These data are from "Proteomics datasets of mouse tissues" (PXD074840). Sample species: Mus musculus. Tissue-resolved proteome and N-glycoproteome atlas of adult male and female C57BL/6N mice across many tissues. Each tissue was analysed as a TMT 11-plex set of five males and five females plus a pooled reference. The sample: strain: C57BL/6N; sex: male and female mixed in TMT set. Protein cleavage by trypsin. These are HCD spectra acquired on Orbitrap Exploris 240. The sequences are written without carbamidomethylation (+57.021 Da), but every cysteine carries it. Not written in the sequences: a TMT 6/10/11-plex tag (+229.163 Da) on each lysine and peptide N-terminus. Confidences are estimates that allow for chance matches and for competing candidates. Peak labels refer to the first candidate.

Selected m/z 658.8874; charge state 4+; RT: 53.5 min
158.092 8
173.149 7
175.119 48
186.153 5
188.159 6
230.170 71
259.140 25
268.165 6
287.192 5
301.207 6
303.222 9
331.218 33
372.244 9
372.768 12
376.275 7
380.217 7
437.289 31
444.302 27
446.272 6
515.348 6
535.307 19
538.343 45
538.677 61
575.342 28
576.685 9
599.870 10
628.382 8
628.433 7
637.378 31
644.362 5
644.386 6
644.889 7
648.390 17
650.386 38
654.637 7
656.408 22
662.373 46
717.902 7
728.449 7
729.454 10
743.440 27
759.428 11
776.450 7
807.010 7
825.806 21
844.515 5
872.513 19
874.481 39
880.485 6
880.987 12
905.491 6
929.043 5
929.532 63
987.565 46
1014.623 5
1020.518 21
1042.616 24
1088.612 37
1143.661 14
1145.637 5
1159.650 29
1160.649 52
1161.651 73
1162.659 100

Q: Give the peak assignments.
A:
- tag ion, 230.170
- y_10^3 iso1, 538.677
- y_10^3, 538.343
- y_5^2, 437.289
- b_7, 1020.518
- b_3, 535.307
- b_4, 648.390
- b_12^2 iso1, 880.987
- y_4^2, 372.768
- b_5-NH3, 759.428
- y_8^2, 599.870
- b_2, 372.244
- y_11^3, 576.685
- y_3-NH3, 628.433
- b_9^2, 717.902
- b_5, 776.450
- y_10^2, 807.010
- y_1, 376.275
- b_12^2, 880.485
- b_6, 905.491
- b_1, 301.207
- y_2-NH3, 515.348
- y_12^2, 929.043

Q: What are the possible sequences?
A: AAYLQEN[+0.9840]GKPLDEVLRK [confident, 98%]

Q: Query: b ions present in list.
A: b1, b2, b3, b4, b5, b6, b7, b9 and b12.

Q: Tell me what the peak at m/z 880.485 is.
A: You are looking at b_12^2 at m/z 880.485, which corresponds to the first 12 residues (AAYLQENGKPLD), charge 2+.